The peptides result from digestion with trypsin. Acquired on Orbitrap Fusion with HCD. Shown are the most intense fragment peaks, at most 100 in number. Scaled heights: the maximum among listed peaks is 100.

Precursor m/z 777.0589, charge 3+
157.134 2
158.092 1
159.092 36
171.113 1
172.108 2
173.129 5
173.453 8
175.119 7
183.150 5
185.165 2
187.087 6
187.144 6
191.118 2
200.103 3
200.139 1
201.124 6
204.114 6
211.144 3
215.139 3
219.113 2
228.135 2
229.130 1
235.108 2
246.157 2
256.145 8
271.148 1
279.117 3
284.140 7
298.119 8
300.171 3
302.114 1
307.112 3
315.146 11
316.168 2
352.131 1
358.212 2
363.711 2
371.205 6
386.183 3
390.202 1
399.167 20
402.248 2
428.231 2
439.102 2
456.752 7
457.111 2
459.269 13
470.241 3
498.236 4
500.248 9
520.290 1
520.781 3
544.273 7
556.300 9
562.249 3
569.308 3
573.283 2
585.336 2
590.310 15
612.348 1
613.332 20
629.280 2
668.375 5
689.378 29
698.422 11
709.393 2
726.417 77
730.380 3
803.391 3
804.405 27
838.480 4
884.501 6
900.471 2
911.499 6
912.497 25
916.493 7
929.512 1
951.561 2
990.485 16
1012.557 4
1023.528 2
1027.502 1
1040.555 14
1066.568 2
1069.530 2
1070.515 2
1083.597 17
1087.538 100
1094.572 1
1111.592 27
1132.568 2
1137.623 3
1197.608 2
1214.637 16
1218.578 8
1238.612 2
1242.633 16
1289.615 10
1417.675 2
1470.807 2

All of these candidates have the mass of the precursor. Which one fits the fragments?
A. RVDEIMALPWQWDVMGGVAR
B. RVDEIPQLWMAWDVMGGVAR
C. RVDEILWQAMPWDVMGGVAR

C
Matched b and y ion counts: 11 for A, 13 for B and 25 for C.

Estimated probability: 99%
Peaks accounted for:
  158.09 y1-NH3
  159.09 immonium W
  171.11 internal-VA
  172.11 internal-QA-CO
  175.12 y1
  200.10 internal-QA
  228.14 internal-GVA
  229.13 y2-NH3
  246.16 y2
  256.15 internal-PW-CO
  284.14 internal-PW
  300.17 internal-LW
  302.11 internal-WD
  315.15 internal-WQ
  363.71 b6++
  371.21 b3
  386.18 internal-WQA
  399.17 internal-PWD
  402.25 y4
  428.23 internal-LWQ
  456.75 b7++
  459.27 y5
  498.24 internal-PWDV
  500.25 b4
  520.78 b8++
  544.27 y10++
  556.30 b9++
  573.28 y6-NH3
  585.34 a5
  590.31 y6
  613.33 b5
  629.28 internal-PWDVM
  689.38 y7
  698.42 a6
  709.39 b6-NH3
  726.42 b6
  804.41 y8
  884.50 a7
  912.50 b7
  990.49 y9
  1012.56 a8
  1023.53 b8-NH3
  1040.56 b8
  1069.53 y10-H2O
  1070.52 y10-NH3
  1083.60 a9
  1087.54 y10
  1094.57 b9-NH3
  1111.59 b9
  1214.64 a10
  1218.58 y11
  1242.63 b10
  1289.62 y12
  1417.68 y13